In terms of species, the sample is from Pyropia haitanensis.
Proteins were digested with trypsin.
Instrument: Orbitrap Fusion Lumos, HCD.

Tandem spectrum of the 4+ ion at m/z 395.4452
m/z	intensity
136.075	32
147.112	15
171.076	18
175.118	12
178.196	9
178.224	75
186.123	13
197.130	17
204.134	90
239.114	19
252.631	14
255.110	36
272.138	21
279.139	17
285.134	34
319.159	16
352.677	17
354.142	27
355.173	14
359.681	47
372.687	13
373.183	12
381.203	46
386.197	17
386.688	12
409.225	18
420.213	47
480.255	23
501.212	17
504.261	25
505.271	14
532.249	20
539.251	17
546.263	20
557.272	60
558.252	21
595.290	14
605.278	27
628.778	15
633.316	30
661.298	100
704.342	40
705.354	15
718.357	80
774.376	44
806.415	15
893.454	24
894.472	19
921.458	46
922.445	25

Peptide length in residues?
Length: 13 residues.

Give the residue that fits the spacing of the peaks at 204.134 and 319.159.
The gap comes to 115.025. The residue that fits is aspartate (D), residue mass 115.027.

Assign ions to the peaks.
147.11 y_1+ +K | 204.13 y_2+ +G | 319.16 y_3+ +D | 420.21 y_4+ +T | 557.27 y_5+ +H | 279.14 y_5++ | 704.34 y_6+ +F | 352.68 y_6++ | 409.23 y_7++ +I | 373.18 b_3+ +TDR | 186.12 y_2-H2O+ | 539.25 y_5-H2O+ | 546.26 y_9-H2O++ | 595.29 y_10-NH3++ | 355.17 b_3-H2O+ | 354.14 internal HTD | 501.21 internal FHTD | 136.08 immonium Y

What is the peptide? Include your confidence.
1) TDRPYEIFHTDGK (prob. 99%)

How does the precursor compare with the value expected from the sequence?
Error +2.7 ppm vs. calculated m/z 395.4441.

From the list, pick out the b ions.
b3.